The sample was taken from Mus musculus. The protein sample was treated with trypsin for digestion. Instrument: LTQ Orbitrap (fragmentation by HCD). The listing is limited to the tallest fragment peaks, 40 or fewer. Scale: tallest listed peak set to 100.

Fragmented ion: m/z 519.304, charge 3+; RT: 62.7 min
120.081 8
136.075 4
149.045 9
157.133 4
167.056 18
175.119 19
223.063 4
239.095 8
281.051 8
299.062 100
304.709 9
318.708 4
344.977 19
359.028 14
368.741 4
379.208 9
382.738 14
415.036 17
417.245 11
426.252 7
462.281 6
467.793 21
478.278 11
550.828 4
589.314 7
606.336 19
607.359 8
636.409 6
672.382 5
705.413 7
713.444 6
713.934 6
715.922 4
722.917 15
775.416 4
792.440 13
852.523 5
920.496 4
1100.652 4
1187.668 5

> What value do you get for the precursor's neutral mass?
1554.890 Da, which is the difference m/z − 1.00728 multiplied by 3.

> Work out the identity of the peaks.
m/z 175.119: y1 +R
m/z 379.208: y3 +FG
m/z 478.278: y4 +V
m/z 606.336: y5 +Q
m/z 705.413: y6 +V
m/z 792.440: y7 +S
m/z 920.496: y8 +Q
m/z 1187.668: y11 +GPL
m/z 636.409: b6
m/z 318.708: b6++
m/z 382.738: b7++ +Q
m/z 426.252: b8++ +S
m/z 589.314: y5-NH3
m/z 775.416: y7-NH3
m/z 417.245: b8-H2O++
m/z 120.081: immonium F

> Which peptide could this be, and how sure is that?
[+28.0313]-PSK[+28.0313]GPLQSVQVFGR, good

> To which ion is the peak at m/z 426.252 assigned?
m/z 426.252: b8++, the first 8 residues (PSKGPLQS), charge 2+.